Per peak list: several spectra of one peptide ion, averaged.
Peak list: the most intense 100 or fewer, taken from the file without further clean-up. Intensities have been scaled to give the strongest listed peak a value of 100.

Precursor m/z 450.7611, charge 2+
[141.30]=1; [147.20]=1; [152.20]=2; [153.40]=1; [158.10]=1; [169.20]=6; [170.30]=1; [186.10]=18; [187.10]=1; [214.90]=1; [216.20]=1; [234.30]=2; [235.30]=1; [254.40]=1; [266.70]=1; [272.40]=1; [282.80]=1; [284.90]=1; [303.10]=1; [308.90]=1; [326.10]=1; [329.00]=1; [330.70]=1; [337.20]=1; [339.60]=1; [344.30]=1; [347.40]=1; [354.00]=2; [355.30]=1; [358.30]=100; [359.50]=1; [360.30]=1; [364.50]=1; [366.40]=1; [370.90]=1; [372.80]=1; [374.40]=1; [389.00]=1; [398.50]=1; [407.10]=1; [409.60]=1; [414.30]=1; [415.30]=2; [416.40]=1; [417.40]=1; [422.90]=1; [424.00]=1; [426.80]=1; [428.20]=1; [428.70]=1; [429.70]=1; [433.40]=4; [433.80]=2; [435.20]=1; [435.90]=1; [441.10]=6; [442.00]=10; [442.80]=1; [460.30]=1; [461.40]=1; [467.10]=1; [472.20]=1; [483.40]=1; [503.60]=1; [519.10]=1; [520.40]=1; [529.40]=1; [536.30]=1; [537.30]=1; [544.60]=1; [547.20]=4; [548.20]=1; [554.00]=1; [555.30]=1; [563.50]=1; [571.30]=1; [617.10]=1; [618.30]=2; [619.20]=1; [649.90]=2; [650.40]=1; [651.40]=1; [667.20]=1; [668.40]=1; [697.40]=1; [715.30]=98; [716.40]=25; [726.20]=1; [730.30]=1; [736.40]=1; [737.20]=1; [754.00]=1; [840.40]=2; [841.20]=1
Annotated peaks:
547.20,y(5)
618.30,y(6) +A
715.30,y(7) +P
358.30,y(7)++
186.10,b(2) +AN
441.10,b(5) +PAS
169.20,b(2)-NH3
548.20,y(5) iso1
619.20,y(6) iso1
716.40,y(7) iso1
First choice: ANPASLLSK
Confidence in the match: 0.99
Chemical formula: C39H69N11O13; Calculated mass: 899.5076 Da; Explained intensity: 81%; Bond coverage: 4 of 8; Protein: Dipeptide and tripeptide permease B (dtpB, P36837)

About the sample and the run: Organism(s): Escherichia coli. Spectra were acquired by CID fragmentation. The fragment scans are low resolution (about ±0.5 m/z).